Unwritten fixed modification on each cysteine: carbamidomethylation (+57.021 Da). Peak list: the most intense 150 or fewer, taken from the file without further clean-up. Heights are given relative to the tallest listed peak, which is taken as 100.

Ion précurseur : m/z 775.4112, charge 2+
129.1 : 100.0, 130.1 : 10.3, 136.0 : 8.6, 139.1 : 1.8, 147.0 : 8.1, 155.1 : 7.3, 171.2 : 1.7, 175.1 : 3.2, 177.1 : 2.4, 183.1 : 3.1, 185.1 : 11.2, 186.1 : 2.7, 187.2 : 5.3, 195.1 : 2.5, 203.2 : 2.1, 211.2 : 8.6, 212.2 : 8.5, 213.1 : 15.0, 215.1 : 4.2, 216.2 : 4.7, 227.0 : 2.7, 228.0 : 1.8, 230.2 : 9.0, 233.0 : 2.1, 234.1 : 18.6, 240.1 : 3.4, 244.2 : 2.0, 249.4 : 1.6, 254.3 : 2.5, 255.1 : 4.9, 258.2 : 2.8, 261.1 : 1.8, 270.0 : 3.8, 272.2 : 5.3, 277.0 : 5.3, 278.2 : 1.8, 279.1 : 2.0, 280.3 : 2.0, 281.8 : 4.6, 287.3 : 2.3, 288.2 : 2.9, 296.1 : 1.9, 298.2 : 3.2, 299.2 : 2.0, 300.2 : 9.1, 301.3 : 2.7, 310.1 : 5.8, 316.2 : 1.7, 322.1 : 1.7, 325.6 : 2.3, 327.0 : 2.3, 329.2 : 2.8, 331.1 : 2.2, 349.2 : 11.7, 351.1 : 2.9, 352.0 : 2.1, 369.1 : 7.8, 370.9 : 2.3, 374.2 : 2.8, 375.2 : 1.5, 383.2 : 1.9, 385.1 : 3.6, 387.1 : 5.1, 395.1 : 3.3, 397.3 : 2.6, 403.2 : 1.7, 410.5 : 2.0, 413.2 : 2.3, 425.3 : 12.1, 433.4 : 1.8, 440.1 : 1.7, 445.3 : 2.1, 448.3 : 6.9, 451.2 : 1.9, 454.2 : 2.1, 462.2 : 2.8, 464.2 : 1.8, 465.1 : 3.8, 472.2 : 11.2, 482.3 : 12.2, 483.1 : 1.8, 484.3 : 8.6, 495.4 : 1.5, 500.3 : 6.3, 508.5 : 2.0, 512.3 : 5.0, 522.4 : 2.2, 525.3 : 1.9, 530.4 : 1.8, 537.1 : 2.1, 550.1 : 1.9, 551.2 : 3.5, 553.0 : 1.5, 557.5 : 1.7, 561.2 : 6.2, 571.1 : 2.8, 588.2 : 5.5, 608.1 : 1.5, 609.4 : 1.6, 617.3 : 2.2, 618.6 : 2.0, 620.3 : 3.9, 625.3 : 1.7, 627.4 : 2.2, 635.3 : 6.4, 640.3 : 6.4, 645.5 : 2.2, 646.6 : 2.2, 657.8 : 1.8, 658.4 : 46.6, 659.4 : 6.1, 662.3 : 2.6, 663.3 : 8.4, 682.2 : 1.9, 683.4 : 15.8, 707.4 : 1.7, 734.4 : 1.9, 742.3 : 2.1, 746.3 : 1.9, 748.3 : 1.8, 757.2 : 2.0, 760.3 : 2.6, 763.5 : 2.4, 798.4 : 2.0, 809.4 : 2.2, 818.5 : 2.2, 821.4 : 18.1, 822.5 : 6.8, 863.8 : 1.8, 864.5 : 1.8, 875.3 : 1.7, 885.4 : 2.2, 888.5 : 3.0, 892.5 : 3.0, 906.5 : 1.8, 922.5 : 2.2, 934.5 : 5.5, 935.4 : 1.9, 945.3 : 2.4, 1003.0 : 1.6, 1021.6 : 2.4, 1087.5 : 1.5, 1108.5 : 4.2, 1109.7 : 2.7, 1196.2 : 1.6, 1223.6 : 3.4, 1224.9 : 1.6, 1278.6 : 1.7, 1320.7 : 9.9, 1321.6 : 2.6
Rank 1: TKPDSSLYPLVDSK (prob. 99%)
Mass error: +2.8 ppm
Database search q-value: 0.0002
Neutral mass: 1548.808 Da
Peak assignments: 129.1 -> y1-18, 136.0 -> Y immonium, 147.0 -> y1, 213.1 -> b2-17, 216.2 -> y2-18, 230.2 -> b2, 234.1 -> y2, 310.1 -> b3-17, 349.2 -> y3, 425.3 -> b4-17, 448.3 -> y4, 512.3 -> b5-17, 588.2 -> a6, 640.3 -> y6-18, 658.4 -> y6, 659.4 -> y6+i, 821.4 -> y7, 822.5 -> y7+i, 892.5 -> b8, 934.5 -> y8, 935.4 -> y8+i, 1021.6 -> y9, 1108.5 -> y10, 1109.7 -> y10+i, 1223.6 -> y11, 1320.7 -> y12, 1321.6 -> y12+i

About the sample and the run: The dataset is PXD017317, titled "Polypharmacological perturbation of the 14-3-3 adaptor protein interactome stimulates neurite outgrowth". Taxonomy: Rattus norvegicus. Sample conditions: material: cortical neuron lysate; time: 7 days in vitro; extract: GST-14-3-3 epsilon pull-down. Cleaved with trypsin. Instrument | Orbitrap Fusion. Expect fragment mass errors of up to 0.5 m/z.